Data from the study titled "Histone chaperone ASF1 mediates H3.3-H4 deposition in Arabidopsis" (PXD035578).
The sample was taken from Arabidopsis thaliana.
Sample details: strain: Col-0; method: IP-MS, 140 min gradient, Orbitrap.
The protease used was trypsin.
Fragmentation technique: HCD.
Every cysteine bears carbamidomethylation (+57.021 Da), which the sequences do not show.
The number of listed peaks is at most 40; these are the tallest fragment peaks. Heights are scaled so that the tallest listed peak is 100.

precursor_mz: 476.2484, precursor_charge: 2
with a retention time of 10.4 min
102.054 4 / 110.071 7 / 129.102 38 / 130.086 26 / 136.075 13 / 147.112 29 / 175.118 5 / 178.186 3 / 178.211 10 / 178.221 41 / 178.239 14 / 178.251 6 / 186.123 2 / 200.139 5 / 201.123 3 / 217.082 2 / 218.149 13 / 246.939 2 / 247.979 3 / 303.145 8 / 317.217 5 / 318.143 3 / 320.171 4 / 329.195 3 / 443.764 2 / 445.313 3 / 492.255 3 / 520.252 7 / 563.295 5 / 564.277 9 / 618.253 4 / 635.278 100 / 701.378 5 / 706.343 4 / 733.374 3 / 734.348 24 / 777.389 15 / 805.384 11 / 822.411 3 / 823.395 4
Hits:
1. YRAEDVAK | near certain, 99%
Modifications: none | Chemical formula: C41H66N12O14 | Theoretical neutral mass: 950.4821 Da | Mass error: +0.1 ppm | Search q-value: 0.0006 | Residues the ladder does not order: Y1-R2, A3-E4
Ion assignments:
ion	m/z
immonium E	102.054
y1-H2O	129.102
y1-NH3	130.086
immonium Y	136.075
y1	147.112
y2-H2O	200.139
y2-NH3	201.123
y2	218.149
b2-NH3	303.145
y3	317.217
b5^2	318.143
b2	320.171
a4	492.255
b4	520.252
b5-NH3	618.253
b5	635.278
b6	734.348
a7	777.389
b7	805.384